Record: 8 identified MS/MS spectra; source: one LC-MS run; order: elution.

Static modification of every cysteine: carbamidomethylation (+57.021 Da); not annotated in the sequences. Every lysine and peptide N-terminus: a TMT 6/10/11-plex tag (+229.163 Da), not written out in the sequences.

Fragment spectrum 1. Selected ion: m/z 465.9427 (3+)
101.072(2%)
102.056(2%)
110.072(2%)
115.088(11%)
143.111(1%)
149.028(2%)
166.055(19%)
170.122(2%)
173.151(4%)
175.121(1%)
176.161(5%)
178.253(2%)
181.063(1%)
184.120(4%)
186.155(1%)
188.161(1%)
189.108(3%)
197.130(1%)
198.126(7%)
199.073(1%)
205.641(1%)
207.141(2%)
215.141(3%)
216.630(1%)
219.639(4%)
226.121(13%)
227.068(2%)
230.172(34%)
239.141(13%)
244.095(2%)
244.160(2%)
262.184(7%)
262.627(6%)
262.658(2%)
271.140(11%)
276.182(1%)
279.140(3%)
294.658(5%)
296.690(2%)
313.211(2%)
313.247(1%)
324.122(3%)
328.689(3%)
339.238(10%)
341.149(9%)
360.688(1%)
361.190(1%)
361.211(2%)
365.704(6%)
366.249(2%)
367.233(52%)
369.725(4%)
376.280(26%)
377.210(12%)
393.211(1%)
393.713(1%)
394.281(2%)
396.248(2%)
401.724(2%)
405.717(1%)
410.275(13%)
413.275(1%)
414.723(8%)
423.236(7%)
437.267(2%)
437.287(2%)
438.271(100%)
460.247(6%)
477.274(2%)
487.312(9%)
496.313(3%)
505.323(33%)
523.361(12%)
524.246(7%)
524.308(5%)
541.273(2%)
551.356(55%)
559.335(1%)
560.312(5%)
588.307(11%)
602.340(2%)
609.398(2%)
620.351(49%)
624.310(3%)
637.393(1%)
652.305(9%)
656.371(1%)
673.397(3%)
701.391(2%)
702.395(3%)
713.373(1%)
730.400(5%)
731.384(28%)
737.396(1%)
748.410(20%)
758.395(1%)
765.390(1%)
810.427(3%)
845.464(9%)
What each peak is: y1 +K 376.280, y2 +E 505.323, y3 +D 620.351, y4 +Q 748.410, y5 +P 845.464, y5²⁺ 423.236, b1 +H 367.233, b1²⁺ 184.120, b2 +A 438.271, b2²⁺ 219.639, b3 +L 551.356, b3²⁺ 276.182, y2-H2O 487.312, y2-H2O²⁺ 244.160, y3-H2O 602.340, y4-H2O 730.400, y4-NH3 731.384, y4-H2O²⁺ 365.704, y5-NH3²⁺ 414.723, a1 339.238, a2 410.275, a3 523.361, internal-PQ-CO 198.126, internal-PQ 226.121, internal-QD 244.095, internal-PQD 341.149, immonium Q 101.072, immonium E 102.056, immonium H 110.072, tag ion 230.172
Potential peptides: {"HALPQDEK": "secure, 99%"}
Source protein: MAE-28990/MAE-18760-like HEPN domain-containing protein (Dhaf_0644, B8FVS3) | Position in protein: 105-112 | Taxon: Desulfitobacterium hafniense

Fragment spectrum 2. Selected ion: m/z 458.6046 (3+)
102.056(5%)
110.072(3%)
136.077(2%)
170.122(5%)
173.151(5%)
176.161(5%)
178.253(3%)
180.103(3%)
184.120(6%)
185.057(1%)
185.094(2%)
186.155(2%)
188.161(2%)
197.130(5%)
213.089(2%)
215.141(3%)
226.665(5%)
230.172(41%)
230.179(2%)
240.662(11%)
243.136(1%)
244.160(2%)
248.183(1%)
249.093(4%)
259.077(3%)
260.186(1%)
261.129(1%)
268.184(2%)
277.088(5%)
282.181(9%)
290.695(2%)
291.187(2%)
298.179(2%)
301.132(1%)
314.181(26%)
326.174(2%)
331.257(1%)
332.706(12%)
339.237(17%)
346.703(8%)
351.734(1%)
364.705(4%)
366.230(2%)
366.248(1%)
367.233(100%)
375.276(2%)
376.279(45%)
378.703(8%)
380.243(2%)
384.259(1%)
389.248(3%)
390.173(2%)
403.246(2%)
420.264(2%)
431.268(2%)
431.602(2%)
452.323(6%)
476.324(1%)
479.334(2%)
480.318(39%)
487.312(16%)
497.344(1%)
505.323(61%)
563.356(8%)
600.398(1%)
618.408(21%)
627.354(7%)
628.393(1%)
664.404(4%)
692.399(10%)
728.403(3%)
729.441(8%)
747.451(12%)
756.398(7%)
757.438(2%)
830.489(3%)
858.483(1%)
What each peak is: y1 +K 376.279, y2 +E 505.323, y3 +L 618.408, y4 +E 747.451, b1 +H 367.233, b1²⁺ 184.120, b2 +I 480.318, b2²⁺ 240.662, b3 +M[+15.9949] 627.354, b3²⁺ 314.181, b4 +E 756.398, b4²⁺ 378.703, y2-H2O 487.312, y2-H2O²⁺ 244.160, y3-H2O 600.398, y4-H2O 729.441, y5-CH4SO 830.489, b3-CH4SO 563.356, b4-CH4SO 692.399, a1 339.237, a2 452.323, a4 728.403, internal-EL-CO 215.141, internal-EL 243.136, internal-M[+15.9949]E-CO 249.093, internal-M[+15.9949]E-H2O 259.077, internal-IM[+15.9949] 261.129, internal-M[+15.9949]E 277.088, internal-IM[+15.9949]E 390.173, immonium E 102.056, immonium H 110.072, tag ion 230.172
Potential peptides: {"HIM[+15.9949]ELEK": "secure, 99%"}
Source protein: Transcriptional regulator, LysR family (Dhaf_1831, B8FQI3) | Position in protein: 35-41 | Taxon: Desulfitobacterium hafniense

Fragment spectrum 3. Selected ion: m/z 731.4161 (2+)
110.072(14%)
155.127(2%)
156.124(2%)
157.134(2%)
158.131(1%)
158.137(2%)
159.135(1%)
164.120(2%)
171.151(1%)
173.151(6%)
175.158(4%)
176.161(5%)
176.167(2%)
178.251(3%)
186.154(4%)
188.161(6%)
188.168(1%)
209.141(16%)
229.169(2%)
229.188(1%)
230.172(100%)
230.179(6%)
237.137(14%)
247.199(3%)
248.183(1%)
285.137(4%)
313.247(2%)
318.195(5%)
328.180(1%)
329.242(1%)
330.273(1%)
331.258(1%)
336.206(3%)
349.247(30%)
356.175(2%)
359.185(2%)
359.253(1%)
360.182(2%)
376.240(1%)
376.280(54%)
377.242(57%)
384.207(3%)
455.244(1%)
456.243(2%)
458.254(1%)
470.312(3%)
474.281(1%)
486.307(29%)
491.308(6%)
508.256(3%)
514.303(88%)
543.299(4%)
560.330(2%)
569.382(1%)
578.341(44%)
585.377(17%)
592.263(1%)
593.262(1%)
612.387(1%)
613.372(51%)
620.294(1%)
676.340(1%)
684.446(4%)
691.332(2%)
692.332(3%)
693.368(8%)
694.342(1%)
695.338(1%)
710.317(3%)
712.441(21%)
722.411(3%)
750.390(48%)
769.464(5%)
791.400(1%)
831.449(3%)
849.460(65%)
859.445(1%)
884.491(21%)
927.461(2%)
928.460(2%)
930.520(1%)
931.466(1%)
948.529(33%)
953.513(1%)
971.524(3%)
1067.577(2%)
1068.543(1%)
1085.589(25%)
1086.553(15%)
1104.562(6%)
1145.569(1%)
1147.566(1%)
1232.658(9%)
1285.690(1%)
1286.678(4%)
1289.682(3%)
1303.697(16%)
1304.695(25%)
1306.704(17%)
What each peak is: y1 +K 376.280, y2 +D 491.308, y3 +S 578.341, y4 +D 693.368, y5 +G 750.390, y6 +V 849.460, y7 +V 948.529, y8 +H 1085.589, y8²⁺ 543.299, b1 +F 377.242, b2 +H 514.303, b3 +V 613.372, b4 +V 712.441, b5 +G 769.464, b6 +D 884.491, b7 +S 971.524, b8 +D 1086.553, y1-NH3 359.253, y2-NH3 474.281, y3-H2O 560.330, y4-NH3 676.340, y6-H2O 831.449, y7-H2O 930.520, y8-H2O 1067.577, b7-H2O 953.513, b8-H2O 1068.543, a1 349.247, a2 486.307, a3 585.377, a4 684.446, parent-H2O²⁺ 722.411, internal-HV-CO 209.141, internal-HV 237.137, internal-HVV 336.206, immonium H 110.072, tag ion 230.172
Potential peptides: {"FHVVGDSDK": "secure, 99%"}
Source protein: Uncharacterized protein (Dhaf_0245, B8G0P4) | Position in protein: 46-54 | Taxon: Desulfitobacterium hafniense

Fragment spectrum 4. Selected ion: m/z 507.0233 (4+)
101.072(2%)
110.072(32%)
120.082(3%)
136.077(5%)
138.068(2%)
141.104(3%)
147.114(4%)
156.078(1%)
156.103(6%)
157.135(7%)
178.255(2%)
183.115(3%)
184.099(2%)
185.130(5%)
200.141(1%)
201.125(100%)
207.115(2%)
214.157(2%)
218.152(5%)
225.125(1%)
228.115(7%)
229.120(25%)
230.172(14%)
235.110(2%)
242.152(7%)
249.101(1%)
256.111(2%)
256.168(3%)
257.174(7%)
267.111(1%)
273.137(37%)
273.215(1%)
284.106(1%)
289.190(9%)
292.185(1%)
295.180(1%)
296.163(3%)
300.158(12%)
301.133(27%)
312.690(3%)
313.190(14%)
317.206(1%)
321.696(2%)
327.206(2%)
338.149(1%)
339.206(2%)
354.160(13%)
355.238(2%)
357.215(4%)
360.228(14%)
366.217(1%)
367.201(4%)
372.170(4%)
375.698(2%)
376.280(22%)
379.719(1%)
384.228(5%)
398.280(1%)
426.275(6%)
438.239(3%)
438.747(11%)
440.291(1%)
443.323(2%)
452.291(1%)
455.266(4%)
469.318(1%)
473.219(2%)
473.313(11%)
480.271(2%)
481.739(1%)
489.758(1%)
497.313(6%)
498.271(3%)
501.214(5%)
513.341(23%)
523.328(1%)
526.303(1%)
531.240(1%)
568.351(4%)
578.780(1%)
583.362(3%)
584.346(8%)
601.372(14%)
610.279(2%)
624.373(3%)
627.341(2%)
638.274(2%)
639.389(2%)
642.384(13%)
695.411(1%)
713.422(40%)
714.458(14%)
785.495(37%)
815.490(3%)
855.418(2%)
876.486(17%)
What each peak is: y1 +K 376.280, y5 815.490, b1 +S 317.206, b2 +Y 480.271, b3 +F 627.341, immonium H 110.072, immonium F 120.082, immonium Y 136.077, tag ion 230.172
Potential peptides: {"SYFLEM[+15.9949]GHPEVNK": "probable, 90%"}
Source protein: Cof-like hydrolase (Dhaf_4730, B8FYX3) | Position in protein: 182-194 | Taxon: Desulfitobacterium hafniense

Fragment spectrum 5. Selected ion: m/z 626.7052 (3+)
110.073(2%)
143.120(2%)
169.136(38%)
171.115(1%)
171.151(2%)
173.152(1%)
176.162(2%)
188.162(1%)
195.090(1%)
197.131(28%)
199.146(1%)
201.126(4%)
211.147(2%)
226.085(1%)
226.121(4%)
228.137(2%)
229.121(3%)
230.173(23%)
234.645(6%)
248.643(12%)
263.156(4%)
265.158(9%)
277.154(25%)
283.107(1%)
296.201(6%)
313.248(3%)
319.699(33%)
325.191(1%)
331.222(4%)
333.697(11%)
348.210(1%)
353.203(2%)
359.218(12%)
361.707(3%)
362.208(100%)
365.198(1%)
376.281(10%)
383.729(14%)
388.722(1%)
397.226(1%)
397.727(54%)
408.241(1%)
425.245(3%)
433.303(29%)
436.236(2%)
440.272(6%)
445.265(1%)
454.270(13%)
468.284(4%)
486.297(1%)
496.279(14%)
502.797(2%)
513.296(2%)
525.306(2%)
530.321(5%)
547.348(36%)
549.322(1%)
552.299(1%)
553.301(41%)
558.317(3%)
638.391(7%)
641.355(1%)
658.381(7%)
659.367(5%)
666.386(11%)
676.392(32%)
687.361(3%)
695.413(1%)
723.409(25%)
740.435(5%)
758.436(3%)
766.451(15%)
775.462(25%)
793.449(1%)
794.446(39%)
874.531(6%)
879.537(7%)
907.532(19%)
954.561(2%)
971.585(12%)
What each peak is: y1 +K 376.281, y2 +G 433.303, y3 +N 547.348, y4 +E 676.392, y5 +V 775.462, y6 +V 874.531, y7 +P 971.585, y7²⁺ 486.297, b1 +E 359.218, b2 +H 496.279, b2²⁺ 248.643, b3 +G 553.301, b3²⁺ 277.154, b4 +I 666.386, b4²⁺ 333.697, b5 +G 723.409, b5²⁺ 362.208, b6 +A 794.446, b6²⁺ 397.727, b7 +L 907.532, b7²⁺ 454.270, b8²⁺ +P 502.797, y3-NH3 530.321, y4-H2O 658.381, y4-NH3 659.367, y5-NH3 758.436, y7-NH3 954.561, b5-H2O²⁺ 353.203, b6-H2O²⁺ 388.722, b7-H2O²⁺ 445.265, a1 331.222, a2 468.284, a3 525.306, a4 638.391, a5 695.413, a6 766.451, a7 879.537, internal-GI-CO 143.120, internal-PV-CO 169.136, internal-GI 171.115, internal-VV-CO 171.151, internal-HG 195.090, internal-PV 197.131, internal-VV 199.146, internal-VE-CO 201.126, internal-LP 211.147, internal-GIG 228.137, internal-VE 229.121, internal-PVV 296.201, internal-HGIG 365.198, internal-PVVE 425.245, immonium H 110.073, tag ion 230.173
Potential peptides: {"EHGIGALPVVENGK": "secure, 99%"}
Source protein: CBS domain containing protein (Dhaf_4941, B8G0J8) | Position in protein: 103-116 | Taxon: Desulfitobacterium hafniense

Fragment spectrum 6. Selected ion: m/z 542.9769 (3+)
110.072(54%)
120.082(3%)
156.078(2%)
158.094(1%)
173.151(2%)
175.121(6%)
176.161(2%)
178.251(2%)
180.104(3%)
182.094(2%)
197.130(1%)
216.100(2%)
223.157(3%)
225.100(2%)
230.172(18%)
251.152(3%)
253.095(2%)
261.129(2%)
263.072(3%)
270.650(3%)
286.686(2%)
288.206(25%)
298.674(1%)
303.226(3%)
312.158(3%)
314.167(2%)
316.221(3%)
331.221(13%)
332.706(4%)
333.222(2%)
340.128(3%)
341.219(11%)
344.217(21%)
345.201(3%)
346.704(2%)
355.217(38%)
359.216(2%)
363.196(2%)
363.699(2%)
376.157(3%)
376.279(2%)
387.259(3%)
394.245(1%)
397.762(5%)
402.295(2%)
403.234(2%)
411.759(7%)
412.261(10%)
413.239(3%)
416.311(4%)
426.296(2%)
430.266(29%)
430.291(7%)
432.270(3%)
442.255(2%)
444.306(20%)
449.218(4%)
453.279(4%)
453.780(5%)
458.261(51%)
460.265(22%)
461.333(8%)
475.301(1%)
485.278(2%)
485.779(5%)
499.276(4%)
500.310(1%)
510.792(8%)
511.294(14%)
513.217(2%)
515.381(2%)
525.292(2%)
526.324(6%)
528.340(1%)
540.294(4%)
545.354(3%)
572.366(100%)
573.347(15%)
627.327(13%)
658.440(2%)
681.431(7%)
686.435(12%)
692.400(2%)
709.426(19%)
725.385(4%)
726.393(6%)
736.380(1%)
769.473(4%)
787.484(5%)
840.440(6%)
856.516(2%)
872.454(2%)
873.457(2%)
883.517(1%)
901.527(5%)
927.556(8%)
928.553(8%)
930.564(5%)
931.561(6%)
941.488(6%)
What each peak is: y1 +R 175.121, y2 +I 288.206, y3 +D 403.234, y4 +H 540.294, y4²⁺ 270.650, y5 +S 627.327, y5²⁺ 314.167, y6 +V 726.393, y6²⁺ 363.699, y7 +N 840.440, y8 +T 941.488, b1 +T 331.221, b2 +E 460.265, b3 +L 573.347, b4 +I 686.435, b5 +T 787.484, b6 +N 901.527, y1-NH3 158.094, b2-H2O 442.255, b5-H2O 769.473, b6-H2O 883.517, a1 303.226, a2 432.270, a3 545.354, a4 658.440, internal-SHD 340.128, immonium H 110.072, tag ion 230.172
Potential peptides: {"TELITNVSHDIR": "secure, 99%"}
Source protein: histidine kinase (Dhaf_2939, B8FYN9) | Position in protein: 512-523 | Taxon: Desulfitobacterium hafniense

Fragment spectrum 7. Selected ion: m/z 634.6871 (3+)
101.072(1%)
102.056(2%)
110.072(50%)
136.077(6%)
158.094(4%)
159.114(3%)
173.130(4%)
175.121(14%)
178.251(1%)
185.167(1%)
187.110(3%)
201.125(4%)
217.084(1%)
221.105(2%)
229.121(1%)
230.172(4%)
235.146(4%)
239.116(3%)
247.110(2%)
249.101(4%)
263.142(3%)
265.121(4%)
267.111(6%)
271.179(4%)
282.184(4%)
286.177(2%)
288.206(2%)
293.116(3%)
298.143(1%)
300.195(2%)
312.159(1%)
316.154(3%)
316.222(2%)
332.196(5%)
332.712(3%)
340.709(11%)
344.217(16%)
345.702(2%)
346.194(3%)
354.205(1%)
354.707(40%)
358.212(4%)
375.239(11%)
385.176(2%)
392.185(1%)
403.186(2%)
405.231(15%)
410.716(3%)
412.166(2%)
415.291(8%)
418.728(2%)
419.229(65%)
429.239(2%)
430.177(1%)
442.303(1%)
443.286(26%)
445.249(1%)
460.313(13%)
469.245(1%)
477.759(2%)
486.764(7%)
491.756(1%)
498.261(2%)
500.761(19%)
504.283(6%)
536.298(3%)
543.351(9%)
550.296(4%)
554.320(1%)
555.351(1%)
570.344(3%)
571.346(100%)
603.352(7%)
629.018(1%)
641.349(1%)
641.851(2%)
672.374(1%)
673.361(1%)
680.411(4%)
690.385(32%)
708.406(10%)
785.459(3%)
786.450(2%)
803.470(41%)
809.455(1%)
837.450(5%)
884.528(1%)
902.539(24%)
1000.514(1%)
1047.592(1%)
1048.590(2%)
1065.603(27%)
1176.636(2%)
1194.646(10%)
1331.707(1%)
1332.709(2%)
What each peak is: y1 +R 175.121, y2 +L 288.206, y3 +S 375.239, y4 +E 504.283, y5 +V 603.352, y6 +S 690.385, y7 +L 803.470, y8 +V 902.539, y9 +Y 1065.603, y10 +E 1194.646, y11 +H 1331.707, b1 +N 344.217, b2 +V 443.286, b3 +Q 571.346, b4 +H 708.406, b4²⁺ 354.707, b5 +E 837.450, b5²⁺ 419.229, b6 +Y 1000.514, b6²⁺ 500.761, b7²⁺ +V 550.296, y1-NH3 158.094, y2-NH3 271.179, y3-NH3 358.212, y6-H2O 672.374, y6-NH3 673.361, y7-H2O 785.459, y7-NH3 786.450, y8-H2O 884.528, y9-H2O 1047.592, y10-H2O 1176.636, b3-NH3 554.320, b4-H2O²⁺ 345.702, b4-NH3²⁺ 346.194, b5-NH3²⁺ 410.716, b6-H2O²⁺ 491.756, b9-H2O²⁺ 641.349, a1 316.222, a2 415.291, a3 543.351, a4 680.411, a5 809.455, internal-SV-CO 159.114, internal-LS-CO 173.130, internal-SV 187.110, internal-LS 201.125, internal-ES 217.084, internal-VE 229.121, internal-YV-CO 235.146, internal-HE-CO 239.116, internal-HE-H2O 249.101, internal-YV 263.142, internal-EY-CO 265.121, internal-HE 267.111, internal-VLS-H2O 282.184, internal-EY 293.116, internal-SVE-H2O 298.143, internal-VLS 300.195, internal-SVE 316.154, internal-EYV 392.185, internal-SVES 403.186, internal-HEY-H2O 412.166, internal-LSVE 429.239, internal-HEY 430.177, immonium Q 101.072, immonium E 102.056, immonium H 110.072, immonium Y 136.077, tag ion 230.172, b9-H2O²⁺+i 641.851, y9-H2O+i 1048.590, y11+i 1332.709
Potential peptides: {"NVQHEYVLSVESLR": "secure, 99%"}
Source protein: Binding-protein-dependent transport systems inner membrane component (Dhaf_2658, B8FW72) | Position in protein: 145-158 | Taxon: Desulfitobacterium hafniense

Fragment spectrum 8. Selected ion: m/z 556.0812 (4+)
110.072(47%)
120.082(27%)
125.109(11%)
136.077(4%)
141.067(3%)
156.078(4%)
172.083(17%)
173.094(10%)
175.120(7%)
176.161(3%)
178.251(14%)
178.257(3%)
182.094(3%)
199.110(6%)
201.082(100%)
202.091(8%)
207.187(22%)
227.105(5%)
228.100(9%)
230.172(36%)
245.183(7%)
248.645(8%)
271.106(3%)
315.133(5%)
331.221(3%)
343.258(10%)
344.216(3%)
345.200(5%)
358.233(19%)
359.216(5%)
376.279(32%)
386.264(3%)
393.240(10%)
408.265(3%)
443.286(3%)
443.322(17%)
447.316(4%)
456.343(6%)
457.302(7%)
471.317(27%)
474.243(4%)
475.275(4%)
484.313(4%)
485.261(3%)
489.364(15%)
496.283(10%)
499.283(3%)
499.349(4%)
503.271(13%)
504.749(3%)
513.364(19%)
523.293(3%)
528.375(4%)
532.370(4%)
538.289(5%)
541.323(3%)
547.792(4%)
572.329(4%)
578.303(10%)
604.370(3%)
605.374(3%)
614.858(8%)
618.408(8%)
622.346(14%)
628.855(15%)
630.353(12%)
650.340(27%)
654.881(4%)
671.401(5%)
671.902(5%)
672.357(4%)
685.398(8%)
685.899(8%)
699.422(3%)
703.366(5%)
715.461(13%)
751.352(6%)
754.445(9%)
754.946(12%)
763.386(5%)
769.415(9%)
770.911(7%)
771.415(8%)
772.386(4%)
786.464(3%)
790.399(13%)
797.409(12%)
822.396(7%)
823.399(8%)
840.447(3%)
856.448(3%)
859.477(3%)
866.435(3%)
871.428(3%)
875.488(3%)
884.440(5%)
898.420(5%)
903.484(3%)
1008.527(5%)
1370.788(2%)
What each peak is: y1 +K 376.279, y2 +L 489.364, y2²⁺ 245.183, y3 +E 618.408, y4 +P 715.461, y4²⁺ 358.233, b1 +T 331.221, b6²⁺ 628.855, b7²⁺ +L 685.398, immonium H 110.072, immonium F 120.082, immonium Y 136.077, tag ion 230.172, b7²⁺+i 685.899
Potential peptides: {"TYKEEFLHPELK": "secure, 99%"}
Source protein: Nitroreductase (Dhaf_2590, B8FVA8) | Position in protein: 22-33 | Taxon: Desulfitobacterium hafniense

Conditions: This one is from Desulfitobacterium hafniense DCB-2. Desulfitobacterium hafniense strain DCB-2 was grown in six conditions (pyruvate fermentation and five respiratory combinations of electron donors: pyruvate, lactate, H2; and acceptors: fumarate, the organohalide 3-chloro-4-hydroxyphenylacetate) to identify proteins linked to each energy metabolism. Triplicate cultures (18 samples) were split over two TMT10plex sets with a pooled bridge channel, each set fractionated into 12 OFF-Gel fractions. The sample: strain: DCB-2; material: cells; extract: OFF-Gel peptide fraction; fraction: 05. Protein cleavage by trypsin. Instrument and fragmentation method: Orbitrap Fusion Lumos, HCD.